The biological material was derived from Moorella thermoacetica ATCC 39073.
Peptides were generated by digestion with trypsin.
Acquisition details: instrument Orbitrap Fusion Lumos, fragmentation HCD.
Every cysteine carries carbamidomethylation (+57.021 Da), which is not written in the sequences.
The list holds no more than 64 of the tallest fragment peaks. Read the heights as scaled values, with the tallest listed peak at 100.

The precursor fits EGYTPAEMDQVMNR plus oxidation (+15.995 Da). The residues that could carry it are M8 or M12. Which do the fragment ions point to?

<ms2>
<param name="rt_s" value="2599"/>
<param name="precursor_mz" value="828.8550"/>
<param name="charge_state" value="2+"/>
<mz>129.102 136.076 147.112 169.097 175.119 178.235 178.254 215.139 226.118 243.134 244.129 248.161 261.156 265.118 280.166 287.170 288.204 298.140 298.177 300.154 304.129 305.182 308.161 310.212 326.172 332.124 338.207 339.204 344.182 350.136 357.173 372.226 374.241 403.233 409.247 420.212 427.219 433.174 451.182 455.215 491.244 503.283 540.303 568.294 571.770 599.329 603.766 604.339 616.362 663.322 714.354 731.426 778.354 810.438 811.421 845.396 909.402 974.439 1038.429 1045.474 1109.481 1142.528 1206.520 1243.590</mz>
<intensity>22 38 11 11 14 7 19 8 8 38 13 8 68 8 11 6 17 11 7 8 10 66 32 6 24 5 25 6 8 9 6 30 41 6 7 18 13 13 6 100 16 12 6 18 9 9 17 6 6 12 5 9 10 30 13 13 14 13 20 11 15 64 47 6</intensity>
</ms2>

The ion evidence from y5 at 663.322 and y6 at 778.354 matches a modified M12 and not a modification on M8. The answer is M12, corresponding to EGYTPAEMDQVM[+15.9949]NR.

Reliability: very strong, 99%
Peak annotations:
ion	m/z
imm Y	136.076
y1	175.119
b3-H2O	332.124
b3	350.136
b4-H2O	433.174
b4	451.182
y10-CH4SO^2	571.770
y5-CH4SO	599.329
y10^2	603.766
y5	663.322
y6-CH4SO	714.354
y6	778.354
y7-CH4SO	845.396
y7	909.402
y8-CH4SO	974.439
y8	1038.429
y9-CH4SO	1045.474
y9	1109.481
y10-CH4SO	1142.528
y10	1206.520